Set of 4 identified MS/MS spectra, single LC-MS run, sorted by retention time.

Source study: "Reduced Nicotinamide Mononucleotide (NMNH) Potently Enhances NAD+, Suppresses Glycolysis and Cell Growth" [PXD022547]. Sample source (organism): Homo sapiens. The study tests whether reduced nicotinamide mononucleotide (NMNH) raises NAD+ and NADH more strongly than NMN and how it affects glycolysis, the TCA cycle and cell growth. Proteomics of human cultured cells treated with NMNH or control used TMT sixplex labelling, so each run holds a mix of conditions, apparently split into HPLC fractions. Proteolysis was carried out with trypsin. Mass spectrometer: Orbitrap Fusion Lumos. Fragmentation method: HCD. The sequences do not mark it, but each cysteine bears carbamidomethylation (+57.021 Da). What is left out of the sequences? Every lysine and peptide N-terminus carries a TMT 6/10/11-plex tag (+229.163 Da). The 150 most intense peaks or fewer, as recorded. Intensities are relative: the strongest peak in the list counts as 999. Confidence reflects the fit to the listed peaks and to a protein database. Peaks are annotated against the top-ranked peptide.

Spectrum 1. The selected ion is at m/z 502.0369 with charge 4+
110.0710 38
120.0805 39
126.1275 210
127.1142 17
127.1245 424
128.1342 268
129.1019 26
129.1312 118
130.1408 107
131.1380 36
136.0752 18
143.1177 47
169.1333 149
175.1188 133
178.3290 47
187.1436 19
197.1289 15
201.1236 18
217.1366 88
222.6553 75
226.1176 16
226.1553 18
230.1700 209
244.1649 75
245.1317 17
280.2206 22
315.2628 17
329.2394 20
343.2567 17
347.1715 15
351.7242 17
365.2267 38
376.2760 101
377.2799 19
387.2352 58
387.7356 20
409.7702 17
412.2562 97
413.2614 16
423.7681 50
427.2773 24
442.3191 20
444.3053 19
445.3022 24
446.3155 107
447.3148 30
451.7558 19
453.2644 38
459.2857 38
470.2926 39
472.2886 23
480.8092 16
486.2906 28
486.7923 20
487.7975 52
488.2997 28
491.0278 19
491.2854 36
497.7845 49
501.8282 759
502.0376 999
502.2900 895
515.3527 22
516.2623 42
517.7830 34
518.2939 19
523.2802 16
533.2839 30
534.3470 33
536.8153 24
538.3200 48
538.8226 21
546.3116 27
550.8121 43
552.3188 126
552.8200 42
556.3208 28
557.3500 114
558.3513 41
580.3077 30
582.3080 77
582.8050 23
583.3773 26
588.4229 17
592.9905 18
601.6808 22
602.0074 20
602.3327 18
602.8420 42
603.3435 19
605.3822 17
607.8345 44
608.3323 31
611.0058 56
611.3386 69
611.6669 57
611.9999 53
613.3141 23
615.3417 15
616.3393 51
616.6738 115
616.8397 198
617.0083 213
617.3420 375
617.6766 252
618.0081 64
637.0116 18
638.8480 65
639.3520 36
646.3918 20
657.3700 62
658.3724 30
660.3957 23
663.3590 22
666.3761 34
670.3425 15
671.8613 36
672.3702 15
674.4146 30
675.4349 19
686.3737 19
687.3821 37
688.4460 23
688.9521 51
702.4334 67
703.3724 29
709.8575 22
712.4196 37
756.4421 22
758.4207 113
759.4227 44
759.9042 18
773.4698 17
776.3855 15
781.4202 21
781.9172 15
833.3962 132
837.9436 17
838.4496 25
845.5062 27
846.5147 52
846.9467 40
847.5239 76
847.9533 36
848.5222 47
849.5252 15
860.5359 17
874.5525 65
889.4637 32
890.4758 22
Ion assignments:
175.1188	y1+
444.3053	y3+
222.6553	y3++
773.4698	y6+
387.2352	y6++
451.7558	y7++
580.3077	y10++
709.8575	y12++
423.7681	b3++
459.2857	b4++
487.7975	b5++
552.3188	b6++
616.8397	b7++
666.3761	b8++
781.4202	b10++
611.0058	b12+++
427.2773	y3-NH3+
556.3208	y4-NH3+
657.3700	y5-NH3+
756.4421	y6-NH3+
607.8345	b7-H2O++
497.7845	p-NH3++++
502.0376	p++++
230.1700	whole tag
126.1275	reporter ion
127.1245	reporter ion
128.1342	reporter ion
129.1312	reporter ion
130.1408	reporter ion
131.1380	reporter ion
387.7356	y6++ isotope
488.2997	b5++ isotope
502.2900	p++++ isotope
552.8200	b6++ isotope
608.3323	b7-H2O++ isotope
611.3386	b12+++ isotope
658.3724	y5-NH3+ isotope
781.9172	b10++ isotope
Match: KMQAGEEVTELRR
ID confidence: confident

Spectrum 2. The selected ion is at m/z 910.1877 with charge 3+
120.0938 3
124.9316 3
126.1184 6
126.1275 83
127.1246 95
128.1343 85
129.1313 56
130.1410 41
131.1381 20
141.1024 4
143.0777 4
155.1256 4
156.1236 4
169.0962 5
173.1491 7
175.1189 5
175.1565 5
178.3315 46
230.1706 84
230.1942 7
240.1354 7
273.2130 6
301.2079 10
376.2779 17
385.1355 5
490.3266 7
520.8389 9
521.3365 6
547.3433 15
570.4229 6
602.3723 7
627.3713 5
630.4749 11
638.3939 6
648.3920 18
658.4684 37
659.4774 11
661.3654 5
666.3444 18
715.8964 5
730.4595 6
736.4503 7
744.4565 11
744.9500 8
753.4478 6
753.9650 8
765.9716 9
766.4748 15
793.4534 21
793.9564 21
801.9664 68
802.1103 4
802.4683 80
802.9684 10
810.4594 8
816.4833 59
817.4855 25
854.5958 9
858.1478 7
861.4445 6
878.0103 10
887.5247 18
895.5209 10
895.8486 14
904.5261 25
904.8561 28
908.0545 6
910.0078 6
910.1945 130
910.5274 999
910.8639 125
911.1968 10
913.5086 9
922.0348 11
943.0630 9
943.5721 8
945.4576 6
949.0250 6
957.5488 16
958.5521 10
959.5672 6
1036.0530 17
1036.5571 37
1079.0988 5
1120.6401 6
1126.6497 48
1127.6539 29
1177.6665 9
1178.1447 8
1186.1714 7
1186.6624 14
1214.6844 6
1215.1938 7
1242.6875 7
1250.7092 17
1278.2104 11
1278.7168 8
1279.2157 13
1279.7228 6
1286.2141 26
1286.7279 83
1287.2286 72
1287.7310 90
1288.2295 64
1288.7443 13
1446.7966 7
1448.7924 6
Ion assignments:
376.2779	y1+
490.3266	y2+
547.3433	y3+
648.3920	y4+
816.4833	y6+
887.5247	y7+
1126.6497	y10+
1036.0530	y18++
1214.6844	y19++
301.2079	b1+
658.4684	b2+
854.5958	b4+
520.8389	b5++
602.3723	b6++
744.4565	b9++
801.9664	b10++
793.4534	b10-NH3++
273.2130	a1+
630.4749	a2+
904.5261	p-NH3+++
910.1945	p+++
240.1354	int. PAA
230.1706	whole tag
126.1184	reporter ion
126.1275	reporter ion
127.1246	reporter ion
128.1343	reporter ion
129.1313	reporter ion
130.1410	reporter ion
131.1381	reporter ion
521.3365	b5++ isotope
659.4774	b2+ isotope
793.9564	b10-NH3++ isotope
802.4683	b10++ isotope
802.9684	b10++ 2nd isotope
817.4855	y6+ isotope
904.8561	p-NH3+++ isotope
1036.5571	y18++ isotope
1127.6539	y10+ isotope
1215.1938	y19++ isotope
Match: AKPVWYAGRDPAAAPATGNK
ID confidence: confident

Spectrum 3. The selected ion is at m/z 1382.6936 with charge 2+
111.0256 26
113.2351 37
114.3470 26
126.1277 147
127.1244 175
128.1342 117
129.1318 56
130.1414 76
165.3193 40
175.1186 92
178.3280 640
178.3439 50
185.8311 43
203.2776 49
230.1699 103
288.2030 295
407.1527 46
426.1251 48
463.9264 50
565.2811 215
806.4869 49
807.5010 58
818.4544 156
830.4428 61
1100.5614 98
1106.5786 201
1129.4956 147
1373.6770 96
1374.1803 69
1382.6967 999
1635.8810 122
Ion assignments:
175.1186	y1+
288.2030	y2+
830.4428	y7+
1106.5786	y9+
1635.8810	y12+
818.4544	y12++
1100.5614	y17++
565.2811	b3+
1129.4956	b8+
1373.6770	p-H2O++
1382.6967	p++
407.1527	int. YDQ
230.1699	whole tag
126.1277	reporter ion
127.1244	reporter ion
128.1342	reporter ion
129.1318	reporter ion
130.1414	reporter ion
1374.1803	p-H2O++ isotope
Match: GYDQSAYDGKDYIALNEDLR
ID confidence: probable

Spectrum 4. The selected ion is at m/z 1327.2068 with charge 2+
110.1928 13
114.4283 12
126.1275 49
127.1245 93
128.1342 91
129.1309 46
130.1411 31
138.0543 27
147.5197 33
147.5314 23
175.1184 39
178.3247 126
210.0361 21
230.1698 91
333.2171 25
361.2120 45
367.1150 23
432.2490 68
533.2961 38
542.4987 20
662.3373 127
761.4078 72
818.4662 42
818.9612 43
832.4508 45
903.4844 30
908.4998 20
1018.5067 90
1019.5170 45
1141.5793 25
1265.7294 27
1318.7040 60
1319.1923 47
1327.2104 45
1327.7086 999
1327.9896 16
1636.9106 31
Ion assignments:
175.1184	y1+
1265.7294	y8+
818.4662	y12++
361.2120	b1+
432.2490	b2+
533.2961	b3+
662.3373	b4+
761.4078	b5+
832.4508	b6+
903.4844	b7+
1018.5067	b8+
333.2171	a1+
1318.7040	p-NH3++
1327.2104	p++
230.1698	whole tag
126.1275	reporter ion
127.1245	reporter ion
128.1342	reporter ion
129.1309	reporter ion
130.1411	reporter ion
818.9612	y12++ isotope
1019.5170	b8+ isotope
Match: MATEVAADALGEEWKGYVVR
ID confidence: confident